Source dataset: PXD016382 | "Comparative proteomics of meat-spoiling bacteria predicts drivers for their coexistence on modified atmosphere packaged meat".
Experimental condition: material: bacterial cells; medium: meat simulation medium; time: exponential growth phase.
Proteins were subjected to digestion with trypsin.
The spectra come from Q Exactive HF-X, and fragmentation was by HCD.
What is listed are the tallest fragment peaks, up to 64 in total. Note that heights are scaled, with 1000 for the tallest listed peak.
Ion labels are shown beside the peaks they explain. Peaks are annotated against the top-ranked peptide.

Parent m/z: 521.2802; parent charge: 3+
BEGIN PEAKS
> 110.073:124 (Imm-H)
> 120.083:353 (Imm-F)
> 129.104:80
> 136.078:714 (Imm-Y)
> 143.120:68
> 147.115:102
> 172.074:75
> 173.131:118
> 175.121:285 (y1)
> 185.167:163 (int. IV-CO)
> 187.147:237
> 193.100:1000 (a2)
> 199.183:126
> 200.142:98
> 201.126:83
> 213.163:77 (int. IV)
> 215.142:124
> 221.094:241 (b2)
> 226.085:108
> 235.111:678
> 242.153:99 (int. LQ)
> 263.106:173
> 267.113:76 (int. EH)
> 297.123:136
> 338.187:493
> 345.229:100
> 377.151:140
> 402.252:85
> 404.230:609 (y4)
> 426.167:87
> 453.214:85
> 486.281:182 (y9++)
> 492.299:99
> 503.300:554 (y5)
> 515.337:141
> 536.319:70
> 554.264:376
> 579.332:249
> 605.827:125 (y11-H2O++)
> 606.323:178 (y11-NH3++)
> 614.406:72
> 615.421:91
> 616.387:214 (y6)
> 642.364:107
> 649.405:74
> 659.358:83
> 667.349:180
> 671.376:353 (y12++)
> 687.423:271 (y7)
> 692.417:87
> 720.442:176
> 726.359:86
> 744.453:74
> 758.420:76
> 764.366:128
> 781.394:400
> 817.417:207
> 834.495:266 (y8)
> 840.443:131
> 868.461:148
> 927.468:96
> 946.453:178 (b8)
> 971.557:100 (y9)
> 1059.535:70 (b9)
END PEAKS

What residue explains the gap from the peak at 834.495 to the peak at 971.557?
The match is histidine (H): gap 137.062, residue mass 137.059.

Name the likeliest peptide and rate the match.
1. GYLQEHFAIVGTAR | 99%
Another precursor seems to contribute: DFNITDYR, charge 2, m/z 522.25; its peaks: 263.11: b2, 338.19: y2, 377.15: b3, 453.21: y3, 554.26: y4, 667.35: y5, 781.39: y6